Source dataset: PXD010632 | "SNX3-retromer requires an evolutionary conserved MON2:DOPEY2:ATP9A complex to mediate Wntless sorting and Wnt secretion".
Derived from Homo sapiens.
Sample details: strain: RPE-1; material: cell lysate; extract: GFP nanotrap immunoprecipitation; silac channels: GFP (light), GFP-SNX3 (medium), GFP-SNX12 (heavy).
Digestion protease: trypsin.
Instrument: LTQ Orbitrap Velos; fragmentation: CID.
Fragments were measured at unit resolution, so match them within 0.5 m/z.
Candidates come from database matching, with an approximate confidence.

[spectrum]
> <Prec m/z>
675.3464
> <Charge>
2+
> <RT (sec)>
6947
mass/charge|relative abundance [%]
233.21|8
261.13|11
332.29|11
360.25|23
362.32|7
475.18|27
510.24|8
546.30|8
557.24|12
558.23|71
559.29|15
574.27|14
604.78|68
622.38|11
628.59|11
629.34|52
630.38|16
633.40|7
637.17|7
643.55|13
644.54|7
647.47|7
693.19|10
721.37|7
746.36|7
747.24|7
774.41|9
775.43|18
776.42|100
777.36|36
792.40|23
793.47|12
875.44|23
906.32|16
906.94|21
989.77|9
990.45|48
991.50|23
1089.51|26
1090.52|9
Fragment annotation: 233.21 = a2; 261.13 = b2; 332.29 = a3 or y2; 360.25 = b3; 475.18 = b4; 546.30 = a5; 558.23 = y4; 559.29 = y4 M+1; 574.27 = b5; 629.34 = y5; 630.38 = y5 M+1; 721.37 = b6; 774.41 = b7-H2O; 776.42 = y6; 777.36 = y6 M+1; 792.40 = b7; 793.47 = b7 M+1; 875.44 = y7; 990.45 = y8; 991.50 = y8 M+1; 1089.51 = y9; 1090.52 = y9 M+1
Peptide call: M[Oxidation]LVDVFAPEFR[Label:13C(6)15N(4)]
Confidence: 99%
Also possible: -
Chemical formula: C56[13C]6H94N10[15N]4O17S; Calculated mass: 1348.6725 Da; Share of listed intensity explained: 70%; Bonds covered: 6 of 10; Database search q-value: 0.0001; Protein's organism: Homo sapiens; Residues the ladder does not order: M1-L2, P8-R11